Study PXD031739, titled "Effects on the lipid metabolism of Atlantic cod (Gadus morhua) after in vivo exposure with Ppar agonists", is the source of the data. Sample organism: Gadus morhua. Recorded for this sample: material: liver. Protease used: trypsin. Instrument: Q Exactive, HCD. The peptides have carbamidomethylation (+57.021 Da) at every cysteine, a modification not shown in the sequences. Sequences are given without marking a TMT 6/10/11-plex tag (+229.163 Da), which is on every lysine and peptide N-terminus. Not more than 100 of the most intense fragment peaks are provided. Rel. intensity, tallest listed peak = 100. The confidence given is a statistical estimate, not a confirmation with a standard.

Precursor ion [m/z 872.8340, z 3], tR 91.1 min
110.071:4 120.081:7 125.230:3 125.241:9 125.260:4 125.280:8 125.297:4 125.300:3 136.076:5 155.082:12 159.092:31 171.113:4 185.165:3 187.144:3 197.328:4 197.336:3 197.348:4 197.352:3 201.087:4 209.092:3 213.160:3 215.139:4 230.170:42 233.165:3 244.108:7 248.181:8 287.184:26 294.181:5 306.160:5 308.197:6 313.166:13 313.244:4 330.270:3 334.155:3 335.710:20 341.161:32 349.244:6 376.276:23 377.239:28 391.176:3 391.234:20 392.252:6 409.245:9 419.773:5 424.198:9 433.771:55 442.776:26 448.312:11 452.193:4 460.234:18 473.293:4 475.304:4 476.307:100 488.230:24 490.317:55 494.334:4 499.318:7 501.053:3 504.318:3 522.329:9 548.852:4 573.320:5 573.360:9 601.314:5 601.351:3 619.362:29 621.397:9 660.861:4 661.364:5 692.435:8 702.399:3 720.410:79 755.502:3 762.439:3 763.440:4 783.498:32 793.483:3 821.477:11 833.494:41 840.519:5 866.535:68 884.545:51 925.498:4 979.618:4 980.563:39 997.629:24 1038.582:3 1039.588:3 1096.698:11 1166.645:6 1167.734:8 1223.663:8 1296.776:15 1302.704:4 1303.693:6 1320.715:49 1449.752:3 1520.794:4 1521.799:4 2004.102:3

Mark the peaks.
* 376.276 = y1 +K
* 490.317 = y2 +N
* 619.362 = y3 +E
* 720.410 = y4 +T
* 833.494 = y5 +I
* 980.563 = y6 +F
* 1166.645 = y7 +W
* 1223.663 = y8 +G
* 1320.715 = y9 +P
* 660.861 = y9 2+
* 1449.752 = y10 +E
* 1520.794 = y11 +A
* 377.239 = b1 +F
* 476.307 = b2 +V
* 573.360 = b3 +P
* 783.498 = b5 +PL
* 884.545 = b6 +T
* 997.629 = b7 +L
* 1096.698 = b8 +V
* 1167.734 = b9 +A
* 1296.776 = b10 +E
* 473.293 = y2-NH3
* 601.351 = y3-H2O
* 702.399 = y4-H2O
* 1302.704 = y9-H2O
* 1303.693 = y9-NH3
* 866.535 = b6-H2O
* 979.618 = b7-H2O
* 349.244 = a1
* 448.312 = a2
* 755.502 = a5
* 155.082 = int(PG)
* 171.113 = int(VA)
* 185.165 = int(LV-CO)
* 187.144 = int(LT-CO)
* 201.087 = int(AE)
* 213.160 = int(LV)
* 215.139 = int(LT)
* 244.108 = int(GW)
* 294.181 = int(VPP)
* 306.160 = int(WF-CO)
* 308.197 = int(PPL)
* 334.155 = int(WF)
* 341.161 = int(PGW)
* 391.176 = int(GWF)
* 409.245 = int(PPLT)
* 488.230 = int(PGWF)
* 522.329 = int(PPLTL)
* 601.314 = int(PGWFI)
* 621.397 = int(PPLTLV)
* 120.081 = imm(F)
* 159.092 = imm(W)
* 230.170 = intact tag
* 661.364 = y9 2+ iso1
* 1521.799 = y11 iso1

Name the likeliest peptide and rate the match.
FVPPLTLVAEPGWFITENK (99%)

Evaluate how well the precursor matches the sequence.
Error in ppm: +1.3 (calculated m/z 872.8329).

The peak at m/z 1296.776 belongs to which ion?
For m/z 1296.776, the assignment is b10: the first 10 residues (FVPPLTLVAE), charge 1+.